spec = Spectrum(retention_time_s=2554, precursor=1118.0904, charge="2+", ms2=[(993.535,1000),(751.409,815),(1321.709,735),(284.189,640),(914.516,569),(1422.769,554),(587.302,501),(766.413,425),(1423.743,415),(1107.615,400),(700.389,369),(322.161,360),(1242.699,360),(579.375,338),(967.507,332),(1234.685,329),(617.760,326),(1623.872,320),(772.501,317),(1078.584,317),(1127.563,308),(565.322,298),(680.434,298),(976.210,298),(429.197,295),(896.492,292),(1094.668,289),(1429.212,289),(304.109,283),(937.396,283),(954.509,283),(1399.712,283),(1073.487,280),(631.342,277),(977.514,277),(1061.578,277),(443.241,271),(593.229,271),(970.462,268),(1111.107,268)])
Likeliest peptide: GIILTDSLTSQLIENVSIYR
Conf.: 90%
Monoisotopic mass: 2234.2158 Da
Precursor mass error: -22.2 ppm
Explained intensity: 35%
Cleavages seen: 6 of 19
Measured neutral mass: 2234.166 Da
Matched peaks: 993.535 = y(8); 751.409 = y(6); 1321.709 = y(11); 914.516 = b(9); 1422.769 = y(12); 700.389 = b(7); 1242.699 = b(12); 967.507 = y(17)-H2O^2; 1234.685 = y(10); 896.492 = b(9)-H2O

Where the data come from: Derived from Mus musculus. Macrophages isolated from spleen and liver, plus peripheral blood mononuclear cells, from mice; metabolomic and proteomic LC-MS on a timsTOF Pro 2. The sample: material: spleen macrophages; health: beta-thalassemia; genotype: Hbbth3/+ (heterozygous beta1/beta2 globin deletion). The protein sample was treated with trypsin for digestion. The mass spectrometer was timsTOF Pro 2.